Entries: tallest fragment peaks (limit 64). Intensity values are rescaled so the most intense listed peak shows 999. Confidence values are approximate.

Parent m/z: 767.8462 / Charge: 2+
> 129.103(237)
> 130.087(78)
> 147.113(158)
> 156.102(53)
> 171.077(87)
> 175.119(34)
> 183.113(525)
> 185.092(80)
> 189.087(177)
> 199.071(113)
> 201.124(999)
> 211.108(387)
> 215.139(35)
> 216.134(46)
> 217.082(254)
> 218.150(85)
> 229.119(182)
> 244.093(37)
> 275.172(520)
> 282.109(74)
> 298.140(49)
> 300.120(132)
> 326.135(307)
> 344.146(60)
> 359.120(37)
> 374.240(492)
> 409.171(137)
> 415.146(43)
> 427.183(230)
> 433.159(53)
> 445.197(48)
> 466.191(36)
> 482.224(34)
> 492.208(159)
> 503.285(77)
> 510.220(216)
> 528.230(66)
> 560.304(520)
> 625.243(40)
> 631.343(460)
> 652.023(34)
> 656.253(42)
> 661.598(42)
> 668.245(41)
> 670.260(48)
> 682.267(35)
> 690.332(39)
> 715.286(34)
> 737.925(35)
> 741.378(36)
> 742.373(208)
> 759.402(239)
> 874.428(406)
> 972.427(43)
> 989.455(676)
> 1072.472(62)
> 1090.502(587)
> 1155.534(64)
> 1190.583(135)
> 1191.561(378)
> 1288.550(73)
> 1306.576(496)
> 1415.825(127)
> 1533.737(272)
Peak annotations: [(147.113, "y1+"), (218.150, "y2+"), (275.172, "y3+"), (374.240, "y4+"), (503.285, "y5+"), (560.304, "y6+"), (631.343, "y7+"), (759.402, "y8+"), (874.428, "y9+"), (989.455, "y10+"), (1090.502, "y11+"), (1191.561, "y12+"), (1306.576, "y13+"), (229.119, "b2+"), (344.146, "b3+"), (445.197, "b4+"), (129.103, "y1-H2O+"), (130.087, "y1-NH3+"), (742.373, "y8-NH3+"), (972.427, "y10-NH3+"), (211.108, "b2-H2O+"), (326.135, "b3-H2O+"), (427.183, "b4-H2O+"), (528.230, "b5-H2O+"), (201.124, "a2+"), (189.087, "internal DT-CO"), (199.071, "internal DT-H2O"), (217.082, "internal DT"), (244.093, "internal DQ"), (359.120, "internal DDQ"), (433.159, "internal DTTD")]
Top hit: EVDTTDDQAGEVGAK
Reliability: 0.99
Alternative assignments: none
PTMs: none
Molecular formula: C61H99N17O29
From protein: Nitrite reductase [NAD(P)H] (SMACR_03842, A0A8S9A529)
Protein positions: 50-64
Precursor neutral mass: 1533.678 Da
Stretches of unproven order: E1-V2

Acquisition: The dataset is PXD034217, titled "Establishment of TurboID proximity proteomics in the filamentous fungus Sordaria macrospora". Taxon: Sordaria macrospora. Sample conditions: material: mycelium; medium: Sordaria Westergaard's medium with 50 nM biotin and 40 mg/L arginine; time: 4 days growth; treatment: biotin boost 10 µM, 30 min; extract: biotin affinity purification (Strep-Tactin). The proteins were cleaved with trypsin. Mass spectrometer used: Q Exactive HF. Fragments with a clear isotope pattern were recalculated as singly charged ions.